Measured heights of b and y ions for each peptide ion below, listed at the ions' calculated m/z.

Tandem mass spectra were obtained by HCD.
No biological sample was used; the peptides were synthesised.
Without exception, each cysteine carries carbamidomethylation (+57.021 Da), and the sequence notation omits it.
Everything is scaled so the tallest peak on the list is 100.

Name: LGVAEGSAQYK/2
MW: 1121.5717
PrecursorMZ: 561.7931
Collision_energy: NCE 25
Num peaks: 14
147.11 27 y1
171.11 59 b2
270.18 79 b3
310.18 16 y2
341.22 40 b4
427.21 8 y8^2
438.23 11 y3
470.26 22 b5
505.25 13 y10^2
509.27 13 y4
596.30 20 y5
653.33 100 y6
782.37 64 y7
853.41 71 y8

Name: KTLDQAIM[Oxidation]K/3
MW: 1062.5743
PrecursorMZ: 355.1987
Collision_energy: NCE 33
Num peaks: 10
147.11 68 y1
230.15 70 b2
239.64 4 y4^2
294.15 100 y2
343.23 59 b3
361.18 4 y6^2
407.23 52 y3
458.26 36 b4
478.27 14 y4
586.32 6 b5

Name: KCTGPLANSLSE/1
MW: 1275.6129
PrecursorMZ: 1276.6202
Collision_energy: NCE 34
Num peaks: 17
235.09 4 y2
289.13 15 b2
390.18 6 b3
447.20 16 b4
544.25 5 b5
549.25 7 y5
620.29 5 y6
657.34 55 b6
728.38 100 b7
830.43 41 y8
842.42 60 b8
887.45 25 y9
929.45 30 b9
988.49 13 y10
1042.54 43 b10
1129.57 25 b11
1148.53 8 y11

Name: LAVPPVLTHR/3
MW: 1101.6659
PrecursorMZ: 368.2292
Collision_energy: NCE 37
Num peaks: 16
156.59 2 y2^2
175.12 56 y1
185.13 51 b2
207.12 1 y3^2
263.66 2 y4^2
284.20 8 b3
312.18 17 y2
361.72 31 y6^2
381.25 6 b4
410.25 17 y7^2
413.23 39 y3
478.30 5 b5
526.31 85 y4
625.38 47 y5
722.43 100 y6
819.48 8 y7

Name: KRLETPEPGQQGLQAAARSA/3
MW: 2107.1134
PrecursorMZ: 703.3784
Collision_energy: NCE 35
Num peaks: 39
177.09 3 y2
238.13 1 y5^2
285.20 6 b2
314.69 2 b5^2
333.19 12 y3
337.68 1 y7^2
363.22 10 b6^2
398.29 2 b3
404.23 21 y4
427.74 15 b7^2
475.26 42 y5
476.27 18 b8^2
486.76 2 y10^2
504.78 7 b9^2
527.33 15 b4
546.30 71 y6
550.79 2 y11^2
568.81 15 b10^2
627.83 33 y13^2
632.84 8 b11^2
661.35 11 b12^2
674.36 73 y7
692.35 3 y14^2
717.89 5 b13^2
725.43 3 b6
740.88 1 y15^2
781.92 2 b14^2
787.44 19 y8
844.46 78 y9
854.47 100 b7
972.52 32 y10
990.52 2 y19^2
1008.55 11 b9
1100.58 3 y11
1136.61 9 b10
1157.60 10 y12
1254.65 7 y13
1264.66 2 b11
1321.69 2 b12

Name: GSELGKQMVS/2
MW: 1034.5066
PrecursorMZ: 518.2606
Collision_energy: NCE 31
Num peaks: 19
106.05 27 y1
145.06 17 b2
205.12 23 y2
274.10 32 b3
336.16 1 y3
350.68 12 b7^2
381.71 1 y7^2
387.19 12 b4
416.21 9 b8^2
444.21 5 b5
464.22 4 y4
572.30 16 b6
592.31 6 y5
649.33 43 y6
700.36 61 b7
762.42 18 y7
831.40 100 b8
891.46 3 y8
930.47 9 b9